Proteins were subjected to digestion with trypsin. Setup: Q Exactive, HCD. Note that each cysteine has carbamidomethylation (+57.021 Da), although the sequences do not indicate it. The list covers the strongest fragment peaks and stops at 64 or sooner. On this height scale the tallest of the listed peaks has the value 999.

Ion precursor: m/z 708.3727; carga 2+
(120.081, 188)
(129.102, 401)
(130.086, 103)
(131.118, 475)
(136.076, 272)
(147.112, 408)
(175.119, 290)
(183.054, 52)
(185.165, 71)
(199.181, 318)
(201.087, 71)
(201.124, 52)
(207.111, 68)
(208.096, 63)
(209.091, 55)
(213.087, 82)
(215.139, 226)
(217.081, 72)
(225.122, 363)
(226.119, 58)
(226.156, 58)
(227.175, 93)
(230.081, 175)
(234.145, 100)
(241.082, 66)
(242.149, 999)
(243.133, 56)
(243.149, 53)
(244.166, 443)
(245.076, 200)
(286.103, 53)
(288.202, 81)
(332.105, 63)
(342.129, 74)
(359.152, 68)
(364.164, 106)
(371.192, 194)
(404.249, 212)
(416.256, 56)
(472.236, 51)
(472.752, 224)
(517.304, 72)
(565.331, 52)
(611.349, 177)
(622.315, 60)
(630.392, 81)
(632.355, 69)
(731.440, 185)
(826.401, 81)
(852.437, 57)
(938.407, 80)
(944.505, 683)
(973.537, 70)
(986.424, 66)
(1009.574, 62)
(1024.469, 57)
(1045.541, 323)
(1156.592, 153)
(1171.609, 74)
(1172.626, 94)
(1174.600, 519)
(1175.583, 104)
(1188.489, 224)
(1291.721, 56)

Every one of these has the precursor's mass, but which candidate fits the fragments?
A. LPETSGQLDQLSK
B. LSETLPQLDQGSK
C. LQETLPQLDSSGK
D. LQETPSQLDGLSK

Answer: D
Counting the matched b and y ions gives 2 for A, 3 for B, 8 for C and 11 for D.

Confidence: 0.99
Assigned peaks:
- y1-H2O, 129.102
- y1-NH3, 130.086
- y1, 147.112
- int(LS), 201.124
- b2-NH3, 225.122
- y2, 234.145
- b2, 242.149
- b3, 371.192
- y4, 404.249
- b4, 472.236
- y9^2, 472.752
- y6, 632.355
- y9, 944.505
- y10, 1045.541
- y11-H2O, 1156.592
- y11, 1174.600